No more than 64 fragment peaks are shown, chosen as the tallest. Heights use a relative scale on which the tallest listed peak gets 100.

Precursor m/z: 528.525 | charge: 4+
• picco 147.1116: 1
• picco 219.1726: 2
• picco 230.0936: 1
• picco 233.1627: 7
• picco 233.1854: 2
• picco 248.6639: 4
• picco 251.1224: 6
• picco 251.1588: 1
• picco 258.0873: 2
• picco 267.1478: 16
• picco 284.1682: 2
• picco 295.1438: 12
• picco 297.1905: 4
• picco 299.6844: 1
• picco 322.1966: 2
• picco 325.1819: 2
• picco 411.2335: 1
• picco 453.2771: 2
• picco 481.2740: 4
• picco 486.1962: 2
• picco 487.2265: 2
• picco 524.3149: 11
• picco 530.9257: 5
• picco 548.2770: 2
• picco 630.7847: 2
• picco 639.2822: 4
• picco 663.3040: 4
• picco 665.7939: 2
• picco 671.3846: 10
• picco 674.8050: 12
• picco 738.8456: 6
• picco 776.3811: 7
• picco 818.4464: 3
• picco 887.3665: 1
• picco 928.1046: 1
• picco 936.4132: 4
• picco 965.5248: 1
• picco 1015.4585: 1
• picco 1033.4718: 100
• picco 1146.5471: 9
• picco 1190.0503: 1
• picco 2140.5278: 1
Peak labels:
- y1, 147.11
- y2, 284.17
- y4, 548.28
- y5, 663.30
- y6, 776.38
- y7, 936.41
- y8, 1033.47
- y9, 1146.55
- b5, 411.23
- b6, 524.31
- b7, 671.38
- b8, 818.45
- b9, 965.52
- y2-NH3, 267.15
- y8-H2O, 1015.46
- int PC[Carbamidomethyl]-CO, 230.09
- int PC[Carbamidomethyl], 258.09
- int FF, 295.14
- int GPGL, 325.18
- int PC[Carbamidomethyl]LD, 486.20
Best match: AKGPGLFFFLPC[Carbamidomethyl]LDTYHK
Confidence: very strong, 99%
Modifications: carbamidomethylation on C12
Formula: C102H147N23O24S
Organism: Homo sapiens
Residues the ladder does not order: A1-G5, T15-Y16

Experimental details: The sample derives from Homo sapiens. Sample details: material: kidney glomeruli (laser-microdissected, FFPE biopsy); clinical group: membranous nephropathy. Digestion protease: trypsin. The instrument used was Q Exactive.